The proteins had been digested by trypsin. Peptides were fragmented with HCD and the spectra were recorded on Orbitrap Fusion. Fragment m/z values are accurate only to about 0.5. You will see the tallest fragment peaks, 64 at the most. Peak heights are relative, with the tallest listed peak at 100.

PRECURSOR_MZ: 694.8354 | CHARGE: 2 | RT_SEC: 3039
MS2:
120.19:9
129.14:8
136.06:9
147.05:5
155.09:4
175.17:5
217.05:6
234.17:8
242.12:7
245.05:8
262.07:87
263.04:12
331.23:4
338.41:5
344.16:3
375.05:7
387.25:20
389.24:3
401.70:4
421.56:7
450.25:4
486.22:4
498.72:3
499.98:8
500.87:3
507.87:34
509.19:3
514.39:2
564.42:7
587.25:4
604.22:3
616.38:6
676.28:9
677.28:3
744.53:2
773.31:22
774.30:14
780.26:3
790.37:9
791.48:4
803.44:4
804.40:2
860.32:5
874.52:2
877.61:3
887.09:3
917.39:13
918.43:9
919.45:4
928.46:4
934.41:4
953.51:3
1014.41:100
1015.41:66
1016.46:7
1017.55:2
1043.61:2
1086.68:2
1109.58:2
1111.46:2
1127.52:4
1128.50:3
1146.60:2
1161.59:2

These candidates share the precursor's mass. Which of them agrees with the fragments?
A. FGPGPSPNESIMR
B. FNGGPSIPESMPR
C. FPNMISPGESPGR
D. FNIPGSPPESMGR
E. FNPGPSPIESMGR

D fits best.

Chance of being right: 99%
Interpreted peaks: 175.17 is y1 | 450.25 is y4 | 676.28 is y6 | 773.31 is y7 | 387.25 is y7(2+) | 860.32 is y8 | 917.39 is y9 | 1014.41 is y10 | 507.87 is y10(2+) | 1127.52 is y11 | 564.42 is y11(2+) | 262.07 is b2 | 375.05 is b3 | 616.38 is b6 | 1109.58 is y11-H2O | 245.05 is b2-NH3 | 234.17 is a2 | 677.28 is y6+i | 774.30 is y7+i | 918.43 is y9+i | 1015.41 is y10+i | 1128.50 is y11+i